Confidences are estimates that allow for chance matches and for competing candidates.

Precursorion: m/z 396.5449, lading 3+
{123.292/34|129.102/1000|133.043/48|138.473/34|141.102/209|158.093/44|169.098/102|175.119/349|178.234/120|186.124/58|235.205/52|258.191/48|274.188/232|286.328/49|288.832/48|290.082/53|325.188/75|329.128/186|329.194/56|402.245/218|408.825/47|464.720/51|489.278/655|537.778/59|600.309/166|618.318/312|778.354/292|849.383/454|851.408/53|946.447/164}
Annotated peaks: 175.12 [y1], 274.19 [y2], 402.25 [y3], 489.28 [y4], 618.32 [y5], 778.35 [y6], 849.38 [y7], 946.45 [y8], 537.78 [y9^2+], 158.09 [y1-NH3], 600.31 [y5-H2O], 464.72 [y8-H2O^2+], 141.10 [internal PA-CO], 169.10 [internal PA], 290.08 [internal C[Carbamidomethyl]E], 329.13 [internal PAC[Carbamidomethyl]], 133.04 [C(cam) immonium]
Ranking:
1) LKPAC[Carbamidomethyl]ESQVR (confident, 99%)
Modifications: carbamidomethylation on C5; Formula: C49H86N16O16S; Monoisotopic mass: 1186.6128 Da; Precursor mass error: +0.0 ppm; Share of listed intensity explained: 68%; Bonds covered: 9 of 9; Protein match: Golgi apparatus protein 1 isoform X1 (LOC113501494, A0A7E5WCT9); Location: 525-534; Protein's organism: Trichoplusia ni

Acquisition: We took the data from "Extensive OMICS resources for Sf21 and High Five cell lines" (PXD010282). Organisms in this study: Spodoptera frugiperda and Trichoplusia ni. The protease here was trypsin. Fragment peaks have been charge-reduced to 1+ wherever their charge could be determined.